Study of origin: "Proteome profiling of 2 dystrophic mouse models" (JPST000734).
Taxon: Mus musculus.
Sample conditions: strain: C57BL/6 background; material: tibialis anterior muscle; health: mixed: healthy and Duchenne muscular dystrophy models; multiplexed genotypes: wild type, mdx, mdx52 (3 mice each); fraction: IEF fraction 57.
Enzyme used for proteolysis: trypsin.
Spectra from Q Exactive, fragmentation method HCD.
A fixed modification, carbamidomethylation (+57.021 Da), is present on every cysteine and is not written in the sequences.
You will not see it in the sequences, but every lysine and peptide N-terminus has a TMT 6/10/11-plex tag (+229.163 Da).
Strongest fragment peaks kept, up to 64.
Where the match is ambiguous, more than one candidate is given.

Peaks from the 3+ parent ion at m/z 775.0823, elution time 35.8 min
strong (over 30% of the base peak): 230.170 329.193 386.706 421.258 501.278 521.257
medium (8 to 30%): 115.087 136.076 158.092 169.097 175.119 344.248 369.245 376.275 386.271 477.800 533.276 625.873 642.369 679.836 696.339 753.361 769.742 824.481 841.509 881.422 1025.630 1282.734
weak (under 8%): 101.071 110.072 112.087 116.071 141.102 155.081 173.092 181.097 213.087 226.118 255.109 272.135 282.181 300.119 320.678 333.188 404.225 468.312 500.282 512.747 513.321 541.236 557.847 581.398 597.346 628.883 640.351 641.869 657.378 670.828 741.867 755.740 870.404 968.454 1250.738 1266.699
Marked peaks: 101.071 (immonium Q), 112.087 (immonium R-NH3), 141.102 (internal PA-CO), 155.081 (internal GP), 158.092 (y1-NH3), 169.097 (internal PA), 175.119 (y1), 213.087 (internal PD), 226.118 (internal PAG), 230.170 (tag ion), 272.135 (internal DR), 320.678 (y6-NH3^2), 329.193 (y6^2), 333.188 (y3), 386.271 (b1), 386.706 (y7^2), 404.225 (y4), 421.258 (b5^2), 468.312 (b2-NH3), 477.800 (b6^2), 501.278 (y5), 512.747 (y10-NH3^2), 521.257 (y10^2), 581.398 (b3-NH3), 640.351 (y6-NH3), 641.869 (b9^2), 642.369 (b9^2 isotope), 657.378 (y6), 741.867 (y14^2), 824.481 (b5-NH3), 841.509 (b5), 870.404 (y8-NH3), 1282.734 (b9)
Peptide call: RVLQDLVNDGPDDRPAGTR (high)
Modifications: only the fixed ones | Calculated mass: 2322.2243 Da | Mass error: +0.3 ppm | Share of listed intensity explained: 68% | Bonds covered: 10 of 18 | From protein: PDZ and LIM domain protein 3 (Pdlim3, O70209) | Position in protein: 206-224 | Species: Mus musculus | Observed mass: 2322.225 Da | Specificity: one end was not made by the enzyme